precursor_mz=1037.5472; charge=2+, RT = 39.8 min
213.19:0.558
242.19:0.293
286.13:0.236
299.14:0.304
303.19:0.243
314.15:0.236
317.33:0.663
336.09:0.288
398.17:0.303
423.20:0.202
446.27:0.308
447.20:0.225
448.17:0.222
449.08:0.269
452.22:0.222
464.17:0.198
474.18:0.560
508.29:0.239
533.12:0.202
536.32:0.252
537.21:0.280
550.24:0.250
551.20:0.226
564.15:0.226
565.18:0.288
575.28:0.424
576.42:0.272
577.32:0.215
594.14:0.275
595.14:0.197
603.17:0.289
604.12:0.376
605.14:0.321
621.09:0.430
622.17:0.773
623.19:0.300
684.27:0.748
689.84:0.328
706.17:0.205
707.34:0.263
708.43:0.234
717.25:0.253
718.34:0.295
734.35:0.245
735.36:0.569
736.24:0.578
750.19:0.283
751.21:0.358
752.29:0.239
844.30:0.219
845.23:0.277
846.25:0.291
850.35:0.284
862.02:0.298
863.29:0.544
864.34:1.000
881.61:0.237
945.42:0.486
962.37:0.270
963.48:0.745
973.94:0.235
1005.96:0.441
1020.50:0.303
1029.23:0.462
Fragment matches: y3 (317.33) | y4 (446.27) | y5 (575.28) | y13^2 (751.21) | b2 (213.19) | b3 (314.15) | y2-H2O (242.19) | y3-H2O (299.14) | a3 (286.13)
Best candidate: VLTPYRLEQLNGDEEGIK
Conf.: 0.90
Close rivals: none close
Molecular formula: C91H148N24O31
Theoretical neutral mass: 2073.0742 Da
Matched intensity: 15%
Source protein: Ferredoxin--NADP reductase 1 (ycgT, O31475)
Position in protein: 207-224
Neutral mass: 2073.080 Da

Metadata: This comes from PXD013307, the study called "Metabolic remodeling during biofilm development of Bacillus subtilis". Source species: Bacillus subtilis subsp. subtilis NCIB 3610 = ATCC 6051 = DSM 10. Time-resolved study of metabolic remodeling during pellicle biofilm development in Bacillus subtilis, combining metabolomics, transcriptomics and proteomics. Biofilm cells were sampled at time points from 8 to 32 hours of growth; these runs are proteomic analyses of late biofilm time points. Recorded for this sample: strain: NCIB 3610; material: pellicle biofilm cells; time: 32 h. Protein digestion was performed with trypsin. Fragmentation: HCD. The fragment scans are low resolution (about ±0.5 m/z).